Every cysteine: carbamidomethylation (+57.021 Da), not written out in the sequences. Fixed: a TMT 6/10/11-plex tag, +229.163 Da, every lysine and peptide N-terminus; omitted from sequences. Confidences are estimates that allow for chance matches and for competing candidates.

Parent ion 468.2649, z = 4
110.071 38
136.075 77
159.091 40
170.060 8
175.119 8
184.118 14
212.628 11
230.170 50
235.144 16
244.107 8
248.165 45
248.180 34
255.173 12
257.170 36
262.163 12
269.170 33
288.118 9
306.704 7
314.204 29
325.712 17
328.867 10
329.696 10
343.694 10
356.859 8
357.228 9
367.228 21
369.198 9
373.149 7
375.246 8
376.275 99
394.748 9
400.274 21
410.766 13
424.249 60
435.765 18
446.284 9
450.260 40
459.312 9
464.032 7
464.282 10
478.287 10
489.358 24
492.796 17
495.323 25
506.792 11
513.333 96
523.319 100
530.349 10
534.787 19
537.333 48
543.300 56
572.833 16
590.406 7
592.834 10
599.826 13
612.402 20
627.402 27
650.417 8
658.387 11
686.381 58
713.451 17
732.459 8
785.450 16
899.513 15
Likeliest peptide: HGVYVWGETVHK
Certainty: confident, 99%
Molecular formula: C82[13C]8H134N20[15N]2O21
Share of listed intensity explained: 65%
Bond coverage: 10 of 11
Protein match: Methylthioribulose-1-phosphate dehydratase (MDE1, G0SDZ8)
Position in protein: 209-220
Protein's organism: Chaetomium thermophilum
Neutral mass: 1869.030 Da
Explained peaks: 523.319 b3; 376.275 y1; 513.333 y2; 136.075 immonium Y; 424.249 b2; 686.381 b4; 543.300 y7²⁺; 230.170 intact tag; 450.260 y6²⁺; 159.091 immonium W; 110.071 immonium H; 257.170 y2²⁺; 495.323 a3; 367.228 b1; 612.402 y3; 534.787 y7-NH3²⁺; 713.451 y4; 785.450 b5; 899.513 y6; 184.118 b1²⁺; 262.163 b3²⁺; 658.387 a4; 212.628 b2²⁺; 343.694 b4²⁺; 592.834 y8²⁺; 357.228 y4²⁺; 288.118 internal GET; 244.107 internal WG; 306.704 y3²⁺; 373.149 internal WGE

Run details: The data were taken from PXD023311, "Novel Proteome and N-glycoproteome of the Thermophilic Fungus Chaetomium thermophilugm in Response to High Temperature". The sample was taken from Thermochaetoides thermophila. Recorded for this sample: strain: CGMCC 3.17990; material: mycelium; medium: CCM medium; time: 3 days growth; temperature: 30, 50 and 55 °C mixed in one TMT set; fraction: 12. The proteins were cleaved with trypsin. Instrument: Q Exactive Plus; fragmentation: HCD.